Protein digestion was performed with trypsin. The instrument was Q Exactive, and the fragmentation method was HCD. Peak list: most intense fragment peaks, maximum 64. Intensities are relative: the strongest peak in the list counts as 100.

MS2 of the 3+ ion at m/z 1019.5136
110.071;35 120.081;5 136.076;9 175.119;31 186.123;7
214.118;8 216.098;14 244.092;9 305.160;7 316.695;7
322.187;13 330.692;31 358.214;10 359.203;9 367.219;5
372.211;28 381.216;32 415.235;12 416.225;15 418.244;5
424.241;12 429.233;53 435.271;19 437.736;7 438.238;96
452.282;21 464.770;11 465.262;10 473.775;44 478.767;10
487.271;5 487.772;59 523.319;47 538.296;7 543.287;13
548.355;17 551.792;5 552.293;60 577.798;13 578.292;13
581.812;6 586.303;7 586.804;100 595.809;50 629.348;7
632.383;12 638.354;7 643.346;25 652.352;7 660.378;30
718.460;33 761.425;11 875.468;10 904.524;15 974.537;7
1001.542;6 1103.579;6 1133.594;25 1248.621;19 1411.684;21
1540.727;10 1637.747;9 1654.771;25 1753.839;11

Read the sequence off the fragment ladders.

Precursor (3+) at m/z 1019.5136: neutral mass 3055.519 Da.

y ions: C-terminus first, starting mass water plus a proton (19.018):
y1 175.119: +156.101 = R
y2 322.187: +147.068 = F
y3 435.271: +113.084 = L/I
y4 548.355: +113.084 = L/I
y6 718.460: +170.105 = possibly A + V, or G + L/I (order not shown)
y(n) 904.524: +186.064 = possibly W, or A + D, or E + G (order not shown)
y(n) 1133.594: +229.070 = possibly D + N (order not shown)
y(n) 1248.621: +115.027 = D
y(n) 1411.684: +163.063 = Y
y(n) 1540.727: +129.043 = E
y(n) 1654.771: +114.044 = N
y(n) 1753.839: +99.068 = V
The last y ion falls 1302.69 short of MH+, which corresponds to a gap, not read here

b series, reading in from the N-terminus, initial value a proton (1.007):
b1 452.282: +451.275 = F with the terminal +304.21
b2 523.319: +71.037 = A
b3 660.378: +137.059 = H
b4 761.425: +101.047 = T
b5 875.468: +114.043 = N
b6 974.537: +99.069 = V
b7 1103.579: +129.042 = E

From b 1103.579, y 1753.839 and the neutral mass: 200.12 = possibly L/I + S, or T + V (order not shown)

These singly charged ions give only part of the sequence: [TMTpro]-FAHTNVE<200.12>VNEYD<229.070><186.064><170.105>LLFR. Each L may be isoleucine.

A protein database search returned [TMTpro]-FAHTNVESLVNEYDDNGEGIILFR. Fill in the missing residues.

SL accounts for the 200.12 gap (calc. 200.116).
DN accounts for the 229.070 gap (calc. 229.070).
GE accounts for the 186.064 gap (calc. 186.064).
GI accounts for the 170.105 gap (calc. 170.106).
Calculated mass 3055.521 Da; observed 3055.519 Da.

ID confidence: confident
Fragment matches:
| m/z | ion |
|---|---|
| 110.07 | imm(H) |
| 120.08 | imm(F) |
| 136.08 | imm(Y) |
| 175.12 | y1 |
| 186.12 | int(NV-CO) |
| 214.12 | int(NV) |
| 216.10 | int(TN) |
| 244.09 | int(NE) |
| 305.16 | y2-NH3 |
| 322.19 | y2 |
| 330.69 | b3^2 |
| 372.21 | b4-H2O^2 |
| 381.22 | b4^2 |
| 418.24 | y3-NH3 |
| 429.23 | b5-H2O^2 |
| 435.27 | y3 |
| 438.24 | b5^2 |
| 452.28 | b1 |
| 478.77 | b6-H2O^2 |
| 487.77 | b6^2 |
| 523.32 | b2 |
| 543.29 | b7-H2O^2 |
| 548.36 | y4 |
| 552.29 | b7^2 |
| 586.80 | b8-H2O^2 |
| 595.81 | b8^2 |
| 632.38 | a3 |
| 643.35 | b9-H2O^2 |
| 652.35 | b9^2 |
| 660.38 | b3 |
| 718.46 | y6 |
| 761.43 | b4 |
| 875.47 | b5 |
| 904.52 | y8 |
| 974.54 | b6 |
| 1001.54 | y9-NH3 |
| 1103.58 | b7 |
| 1133.59 | y10 |
| 1248.62 | y11 |
| 1411.68 | y12 |
| 1540.73 | y13 |
| 1637.75 | y14-NH3 |
| 1654.77 | y14 |
| 1753.84 | y15 |